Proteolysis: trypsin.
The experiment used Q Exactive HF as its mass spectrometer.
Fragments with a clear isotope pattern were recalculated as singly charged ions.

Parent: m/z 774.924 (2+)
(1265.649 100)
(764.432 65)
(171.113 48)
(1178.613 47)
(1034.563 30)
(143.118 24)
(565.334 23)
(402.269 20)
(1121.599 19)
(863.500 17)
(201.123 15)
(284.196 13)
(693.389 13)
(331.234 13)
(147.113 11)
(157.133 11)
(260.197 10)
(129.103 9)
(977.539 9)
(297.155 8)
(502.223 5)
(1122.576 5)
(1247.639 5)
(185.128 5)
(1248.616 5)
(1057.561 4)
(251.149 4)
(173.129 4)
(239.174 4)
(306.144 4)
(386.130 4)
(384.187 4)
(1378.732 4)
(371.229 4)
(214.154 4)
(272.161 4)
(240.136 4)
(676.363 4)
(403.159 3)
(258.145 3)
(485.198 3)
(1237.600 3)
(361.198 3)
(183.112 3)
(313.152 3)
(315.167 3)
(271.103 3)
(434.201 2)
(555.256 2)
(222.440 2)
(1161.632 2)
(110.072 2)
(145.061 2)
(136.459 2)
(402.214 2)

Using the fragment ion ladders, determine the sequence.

At charge 2+, a precursor m/z of 774.924 gives a neutral mass of 1547.833 Da.

With water plus a proton (19.018) as the starting point, the y ladder from the C-terminus reads:
y1 147.113: +128.095 = K
y2 260.197: +113.084 = L/I
y3 331.234: +71.037 = A
y4 402.269: +71.035 = A
y5 565.334: +163.065 = Y
y6 693.389: +128.055 = Q
y7 764.432: +71.043 = A
y8 863.500: +99.068 = V
y9 977.539: +114.039 = N
y10 1034.563: +57.024 = G
y11 1121.599: +87.036 = S
y12 1178.613: +57.014 = G
y13 1265.649: +87.036 = S
y14 1378.732: +113.083 = L/I
Gap between the last y ion and the whole peptide (MH+): 170.11 = a gap consistent with A + V, or G + L/I

b ions, from the N-terminus, starting at a proton (1.007):
b2 171.113: +170.106 = a gap consistent with A + V, or G + L/I
b3 284.196: +113.083 = L/I
b4 371.229: +87.033 = S

From these steps alone: (170.106 Da)LSGSGNVAQYAALK. Mass does not tell L from I, so L stands for either.

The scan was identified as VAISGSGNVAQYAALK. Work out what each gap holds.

Gap 170.106 -> VA (170.106)
Total: 1547.831 Da calculated, 1547.833 Da from the precursor.

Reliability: 99%
Explained peaks:
147.113	y1
260.197	y2
331.234	y3
402.269	y4
565.334	y5
693.389	y6
764.432	y7
863.500	y8
977.539	y9
1034.563	y10
1121.599	y11
1178.613	y12
1265.649	y13
1378.732	y14
171.113	b2
284.196	b3
371.229	b4
129.103	y1-18
676.363	y6-17
1247.639	y13-18
1248.616	y13-17
143.118	a2
145.061	internal SG
157.133	internal AI-28
173.129	internal IS-28
183.112	internal IS-18
185.128	internal AI
201.123	internal IS
240.136	internal ISG-18
258.145	internal ISG
272.161	internal AIS
306.144	internal YAA
434.201	internal AQYA